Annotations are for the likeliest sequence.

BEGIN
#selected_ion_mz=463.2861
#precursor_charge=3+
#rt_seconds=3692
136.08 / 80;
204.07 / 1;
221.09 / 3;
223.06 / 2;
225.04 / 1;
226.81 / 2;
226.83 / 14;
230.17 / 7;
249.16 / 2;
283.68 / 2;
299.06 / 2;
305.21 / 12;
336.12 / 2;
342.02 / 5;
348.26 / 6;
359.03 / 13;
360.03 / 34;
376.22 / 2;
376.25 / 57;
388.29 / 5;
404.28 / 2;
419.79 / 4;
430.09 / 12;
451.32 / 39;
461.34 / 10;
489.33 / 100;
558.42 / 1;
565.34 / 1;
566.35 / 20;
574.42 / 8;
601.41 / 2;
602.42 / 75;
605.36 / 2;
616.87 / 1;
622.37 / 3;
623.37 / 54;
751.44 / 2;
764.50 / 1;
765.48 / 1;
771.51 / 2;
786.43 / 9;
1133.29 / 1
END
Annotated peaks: 136.08 imm(Y); 221.09 int. YG; 283.68 y2(2+); 305.21 cleaved tag; 336.12 int. YGD; 348.26 a1; 376.25 b1; 451.32 y1; 461.34 a2; 489.33 b2; 566.35 y2; 574.42 a3; 602.42 b3; 605.36 y3-18; 623.37 y3; 765.48 b4; 786.43 y4
Candidate: [TMTpro]-AILYGDK[TMTpro]
Certainty: 0.99
Precursor mass error: -0.2 ppm | Share of listed intensity explained: 80% | Order not shown by the fragments: none

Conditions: Cleaved with trypsin. The mass spectrometer was Orbitrap Fusion Lumos.